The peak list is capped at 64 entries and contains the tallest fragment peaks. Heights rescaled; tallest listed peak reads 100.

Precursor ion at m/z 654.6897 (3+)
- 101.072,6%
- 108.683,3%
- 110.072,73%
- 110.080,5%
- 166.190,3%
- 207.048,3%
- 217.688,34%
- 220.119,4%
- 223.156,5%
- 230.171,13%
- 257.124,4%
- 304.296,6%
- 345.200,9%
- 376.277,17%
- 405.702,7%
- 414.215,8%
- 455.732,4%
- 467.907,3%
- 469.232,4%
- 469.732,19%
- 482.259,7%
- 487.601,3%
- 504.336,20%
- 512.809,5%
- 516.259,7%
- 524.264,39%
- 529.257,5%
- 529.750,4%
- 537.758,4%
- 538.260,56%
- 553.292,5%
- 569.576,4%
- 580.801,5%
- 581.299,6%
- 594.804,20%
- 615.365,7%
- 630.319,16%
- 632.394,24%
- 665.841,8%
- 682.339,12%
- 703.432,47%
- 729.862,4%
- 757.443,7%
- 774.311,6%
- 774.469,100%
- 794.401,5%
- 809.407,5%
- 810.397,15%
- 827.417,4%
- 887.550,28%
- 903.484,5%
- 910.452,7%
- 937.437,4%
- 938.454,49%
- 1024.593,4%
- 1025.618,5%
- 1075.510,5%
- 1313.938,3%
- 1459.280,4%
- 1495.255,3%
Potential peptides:
* [TMT6plex]-DHAEQQHIAAQQK[TMT6plex], probability 99%
PTMs: a TMT 6/10/11-plex tag on the N-terminus and a TMT 6/10/11-plex tag on K13
Monoisotopic mass: 1961.0485 Da
Share of listed intensity explained: 74%
Bond coverage: 12 of 12
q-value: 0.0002
Protein match: SOSS complex subunit C (Inip, A0A8I5ZKB5)
Residues: 58-70
Organism: Rattus norvegicus
Neutral mass: 1961.047 Da
Order taken from the database: none
Fragment annotation: 376.28 is y1, 504.34 is y2, 632.39 is y3, 703.43 is y4, 774.47 is y5, 887.55 is y6, 512.81 is y7++, 345.20 is b1, 482.26 is b2, 553.29 is b3, 682.34 is b4, 810.40 is b5, 405.70 is b5++, 938.45 is b6, 469.73 is b6++, 1075.51 is b7, 538.26 is b7++, 594.80 is b8++, 630.32 is b9++, 665.84 is b10++, 729.86 is b11++, 615.37 is y3-NH3, 757.44 is y5-NH3, 529.26 is b7-H2O++, 529.75 is b7-NH3++, 257.12 is int QQ, 101.07 is imm(Q), 110.07 is imm(H), 230.17 is cleaved tag

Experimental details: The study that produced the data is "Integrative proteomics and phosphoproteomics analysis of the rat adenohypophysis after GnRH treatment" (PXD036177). The biological source of the sample is Rattus norvegicus. Conditions of this sample: material: adenohypophysis; multiplexed conditions: negative control and GnRH (gonadorelin) treated. Cleavage enzyme: trypsin. The instrument was Q Exactive HF, and the fragmentation method was HCD.